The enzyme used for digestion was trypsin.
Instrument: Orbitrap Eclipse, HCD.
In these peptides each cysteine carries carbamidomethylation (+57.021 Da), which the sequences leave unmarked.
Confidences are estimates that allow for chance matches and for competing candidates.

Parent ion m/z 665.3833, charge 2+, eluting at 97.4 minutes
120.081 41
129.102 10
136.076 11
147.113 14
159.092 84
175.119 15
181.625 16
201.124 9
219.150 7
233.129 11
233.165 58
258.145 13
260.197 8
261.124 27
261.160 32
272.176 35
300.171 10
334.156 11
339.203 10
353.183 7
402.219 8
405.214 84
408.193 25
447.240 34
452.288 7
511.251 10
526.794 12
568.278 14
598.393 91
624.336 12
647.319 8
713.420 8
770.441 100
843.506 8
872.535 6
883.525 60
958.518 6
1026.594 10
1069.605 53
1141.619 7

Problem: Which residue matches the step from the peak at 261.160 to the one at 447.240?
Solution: The gap is 186.080, which matches tryptophan (W), residue mass 186.079.

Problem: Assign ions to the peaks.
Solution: 147.113 -> y1 +K; 260.197 -> y2 +I; 598.393 -> y5 +PQL; 713.420 -> y6 +D; 770.441 -> y7 +G; 883.525 -> y8 +I; 1069.605 -> y9 +W; 261.160 -> b2 +LF; 447.240 -> b3 +W; 129.102 -> y1-18; 526.794 -> y9-17^2; 233.165 -> a2; 272.176 -> int. WI-28; 300.171 -> int. WI; 334.156 -> int. FW; 339.203 -> int. PQL; 452.288 -> int. PQLI; 120.081 -> imm F; 159.092 -> imm W

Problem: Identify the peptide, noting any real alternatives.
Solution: LFWIGDPQLIK
Est. probability: 0.99

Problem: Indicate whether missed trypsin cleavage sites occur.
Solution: None were missed.

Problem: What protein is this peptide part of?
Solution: Neuroblastoma-amplified sequence isoform X1 (Nbas, A0A9J7G9A5), residues 1841 to 1851.

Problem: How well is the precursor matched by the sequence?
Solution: The error is +2.1 ppm relative to the theoretical m/z of 665.3819.

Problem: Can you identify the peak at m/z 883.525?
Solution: m/z: 883.525 | Ion: y8 | Description: the last 8 residues (IGDPQLIK), charge 1+